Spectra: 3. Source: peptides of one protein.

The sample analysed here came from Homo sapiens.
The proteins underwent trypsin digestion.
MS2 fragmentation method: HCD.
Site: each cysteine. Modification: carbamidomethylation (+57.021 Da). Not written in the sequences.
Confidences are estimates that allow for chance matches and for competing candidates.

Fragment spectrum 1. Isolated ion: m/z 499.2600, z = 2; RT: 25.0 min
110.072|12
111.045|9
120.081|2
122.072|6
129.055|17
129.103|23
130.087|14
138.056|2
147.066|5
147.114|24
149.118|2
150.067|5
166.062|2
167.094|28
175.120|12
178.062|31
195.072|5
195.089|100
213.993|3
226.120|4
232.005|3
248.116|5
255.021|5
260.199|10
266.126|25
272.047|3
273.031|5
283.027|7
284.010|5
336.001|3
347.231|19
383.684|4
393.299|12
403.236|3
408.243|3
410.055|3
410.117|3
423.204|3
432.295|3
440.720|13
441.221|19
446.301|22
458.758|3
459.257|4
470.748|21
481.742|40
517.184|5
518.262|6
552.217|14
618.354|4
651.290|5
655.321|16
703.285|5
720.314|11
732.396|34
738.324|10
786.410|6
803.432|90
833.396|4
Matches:
#1 GHANGDVSLK - confident, 99%
Peak assignments: 147.114 [y1], 260.199 [y2], 347.231 [y3], 446.301 [y4], 618.354 [y6], 732.396 [y7], 803.432 [y8], 470.748 [y9^2], 195.089 [b2], 266.126 [b3], 552.217 [b6], 651.290 [b7], 738.324 [b8], 129.103 [y1-H2O], 130.087 [y1-NH3], 786.410 [y8-NH3], 248.116 [b3-H2O], 720.314 [b8-H2O], 833.396 [b9-H2O], 167.094 [a2], 110.072 [imm. H]

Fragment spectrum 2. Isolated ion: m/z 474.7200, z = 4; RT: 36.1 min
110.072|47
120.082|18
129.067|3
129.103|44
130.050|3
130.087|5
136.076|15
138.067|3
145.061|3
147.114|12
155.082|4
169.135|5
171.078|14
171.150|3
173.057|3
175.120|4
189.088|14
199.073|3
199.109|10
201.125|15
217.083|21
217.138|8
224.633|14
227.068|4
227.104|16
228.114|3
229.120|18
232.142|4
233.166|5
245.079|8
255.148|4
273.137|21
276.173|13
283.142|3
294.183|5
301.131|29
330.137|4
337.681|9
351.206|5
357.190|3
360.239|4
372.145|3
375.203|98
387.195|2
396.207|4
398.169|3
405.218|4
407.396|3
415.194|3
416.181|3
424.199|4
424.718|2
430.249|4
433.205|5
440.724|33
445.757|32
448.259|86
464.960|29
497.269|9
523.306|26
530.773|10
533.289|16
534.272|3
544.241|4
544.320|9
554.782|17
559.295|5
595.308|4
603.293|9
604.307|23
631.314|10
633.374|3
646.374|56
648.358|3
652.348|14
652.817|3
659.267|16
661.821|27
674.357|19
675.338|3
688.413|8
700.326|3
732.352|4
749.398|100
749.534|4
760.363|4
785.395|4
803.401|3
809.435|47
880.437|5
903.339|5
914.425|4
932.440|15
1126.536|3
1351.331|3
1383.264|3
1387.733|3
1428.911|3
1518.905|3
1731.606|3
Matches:
#1 DGKDQDEDLMPEYKGR - confident, 99%
Peak assignments: 175.120 [y1], 232.142 [y2], 360.239 [y3], 523.306 [y4], 652.348 [y5], 749.398 [y6], 375.203 [y6^2], 880.437 [y7], 440.724 [y7^2], 497.269 [y8^2], 554.782 [y9^2], 173.057 [b2], 416.181 [b4], 544.241 [b5], 659.267 [b6], 330.137 [b6^2], 903.339 [b8], 283.142 [b3-H2O], 398.169 [b4-H2O], 145.061 [a2], 136.076 [imm. Y]

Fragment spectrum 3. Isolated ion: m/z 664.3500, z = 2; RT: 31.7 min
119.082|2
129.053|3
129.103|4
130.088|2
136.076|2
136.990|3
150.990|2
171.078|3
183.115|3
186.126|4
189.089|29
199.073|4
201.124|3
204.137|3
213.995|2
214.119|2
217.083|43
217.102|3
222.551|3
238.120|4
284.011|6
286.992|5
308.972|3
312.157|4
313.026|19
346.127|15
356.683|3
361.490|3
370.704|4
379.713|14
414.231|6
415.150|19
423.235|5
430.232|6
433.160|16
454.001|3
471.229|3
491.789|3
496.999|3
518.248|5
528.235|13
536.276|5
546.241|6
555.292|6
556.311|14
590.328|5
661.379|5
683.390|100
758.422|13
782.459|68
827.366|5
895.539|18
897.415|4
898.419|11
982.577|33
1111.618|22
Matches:
#1 SEESIVPRPEGK - confident, 99%
Peak assignments: 204.137 [y2], 430.232 [y4], 683.390 [y6], 782.459 [y7], 895.539 [y8], 982.577 [y9], 491.789 [y9^2], 1111.618 [y10], 556.311 [y10^2], 217.083 [b2], 346.127 [b3], 433.160 [b4], 546.241 [b5], 129.103 [y1-H2O], 130.088 [y1-NH3], 186.126 [y2-H2O], 199.073 [b2-H2O], 415.150 [b4-H2O], 528.235 [b5-H2O], 189.089 [a2], 518.248 [a5], 183.115 [internal SI-H2O], 201.124 [internal SI]

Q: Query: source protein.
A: Erythroid membrane-associated protein (ERMAP, Q96PL5).

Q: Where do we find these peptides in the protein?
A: DGKDQDEDLMPEYKGR (82-97), SEESIVPRPEGK (418-429), GHANGDVSLK (430-439).

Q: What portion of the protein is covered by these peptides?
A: They cover 38 of 475 residues (8%).